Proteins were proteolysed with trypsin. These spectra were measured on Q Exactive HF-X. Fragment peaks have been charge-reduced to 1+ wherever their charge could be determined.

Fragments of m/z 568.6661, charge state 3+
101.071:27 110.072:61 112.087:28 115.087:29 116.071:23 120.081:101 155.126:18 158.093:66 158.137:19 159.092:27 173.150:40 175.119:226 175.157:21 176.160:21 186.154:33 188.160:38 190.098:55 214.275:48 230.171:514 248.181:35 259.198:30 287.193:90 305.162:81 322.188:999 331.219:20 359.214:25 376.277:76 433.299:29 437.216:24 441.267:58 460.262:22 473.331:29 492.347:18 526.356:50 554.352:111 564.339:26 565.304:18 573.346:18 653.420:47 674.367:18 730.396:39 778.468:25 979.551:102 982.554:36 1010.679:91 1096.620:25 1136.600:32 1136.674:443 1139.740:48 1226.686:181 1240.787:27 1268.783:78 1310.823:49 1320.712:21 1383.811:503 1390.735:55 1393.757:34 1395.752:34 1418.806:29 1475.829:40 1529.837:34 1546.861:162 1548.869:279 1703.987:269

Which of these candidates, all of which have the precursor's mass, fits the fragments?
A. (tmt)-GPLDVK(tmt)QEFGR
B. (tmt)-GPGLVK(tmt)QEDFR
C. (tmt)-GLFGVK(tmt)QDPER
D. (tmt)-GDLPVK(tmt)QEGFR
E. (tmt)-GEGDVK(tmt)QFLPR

Option: B; peptide: (tmt)-GPGLVK(tmt)QEDFR.

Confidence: secure, 99%
Fragment matches: 101.071 is Imm-Q, 112.087 is Imm-R-NH3, 120.081 is Imm-F, 158.093 is y1-NH3, 175.119 is y1, 230.171 is tag ion, 259.198 is a1, 287.193 is b1, 305.162 is y2-NH3, 322.188 is y2, 437.216 is y3, 441.267 is b3, 526.356 is a4, 554.352 is b4, 653.420 is b5, 730.396 is int. K(tmt)QED, 1010.679 is b6, 1703.987 is prec